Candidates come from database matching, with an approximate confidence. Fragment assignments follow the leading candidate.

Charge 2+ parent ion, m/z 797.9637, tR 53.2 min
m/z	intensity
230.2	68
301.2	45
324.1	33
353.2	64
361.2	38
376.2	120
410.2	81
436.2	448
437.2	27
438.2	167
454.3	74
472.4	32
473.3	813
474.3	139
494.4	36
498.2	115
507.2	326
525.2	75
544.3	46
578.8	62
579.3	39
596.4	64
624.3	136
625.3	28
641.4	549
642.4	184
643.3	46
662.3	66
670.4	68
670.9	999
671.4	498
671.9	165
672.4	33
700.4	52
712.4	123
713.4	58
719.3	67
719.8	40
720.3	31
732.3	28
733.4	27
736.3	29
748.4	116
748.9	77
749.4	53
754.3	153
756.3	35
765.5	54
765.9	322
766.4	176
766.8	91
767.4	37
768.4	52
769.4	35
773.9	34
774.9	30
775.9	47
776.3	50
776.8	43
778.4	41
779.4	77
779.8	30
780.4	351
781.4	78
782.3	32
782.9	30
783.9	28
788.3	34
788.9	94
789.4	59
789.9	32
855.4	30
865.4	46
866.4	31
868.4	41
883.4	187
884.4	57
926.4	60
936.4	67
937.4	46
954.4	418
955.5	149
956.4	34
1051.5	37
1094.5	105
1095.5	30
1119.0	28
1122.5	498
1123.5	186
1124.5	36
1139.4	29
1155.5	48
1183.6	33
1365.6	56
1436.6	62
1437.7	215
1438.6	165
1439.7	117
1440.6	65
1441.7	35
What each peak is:
324.1,a_3
376.2,y_1
473.3,y_2
474.3,y_2 iso1
544.3,y_3
578.8,y_7++
624.3,y_4-NH3
625.3,y_4-NH3 iso1
641.4,y_4
642.4,y_4 iso1
670.9,y_9++
712.4,y_5
713.4,y_5 iso1
768.4,a_5
778.4,b_5-H2O
779.4,b_5-NH3
788.9,precursor-H2O++
865.4,b_6-H2O
883.4,b_6
884.4,b_6 iso1
926.4,a_7
936.4,b_7-H2O
954.4,b_7
955.5,b_7 iso1
1051.5,b_8
1094.5,a_9
1122.5,b_9
1123.5,b_9 iso1
Assignment: (+42.01)-PDPSK(+229.16)SAPAPK(+229.16) - 0.99
Formula: C66[13C]8H121N15[15N]2O21 | Precursor mass error: -0.2 ppm | Bonds covered: 7 of 10 | Order not fixed by the main ion series: P1-D2, P3-S4, K5-S6

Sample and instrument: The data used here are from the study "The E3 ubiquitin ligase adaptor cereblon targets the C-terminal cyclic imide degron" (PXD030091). Organisms in this study: Homo sapiens and Bos taurus. The study maps C-terminal cyclic imide post-translational modifications in proteins and tests whether the E3 ligase adaptor cereblon recognises them as degrons. Proteomes of tissues (red blood cells, bovine lens) and human cell lines were profiled by TMT-labelled quantitative proteomics to see how cereblon regulates these modifications globally. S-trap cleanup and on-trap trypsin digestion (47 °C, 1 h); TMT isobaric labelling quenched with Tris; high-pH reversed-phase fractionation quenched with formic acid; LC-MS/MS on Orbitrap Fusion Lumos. Experimental condition: strain: HEK293T; material: cells. Protease: trypsin. MS/MS on Orbitrap Fusion Lumos, fragmentation by CID. Fragment tolerance: 0.5 m/z.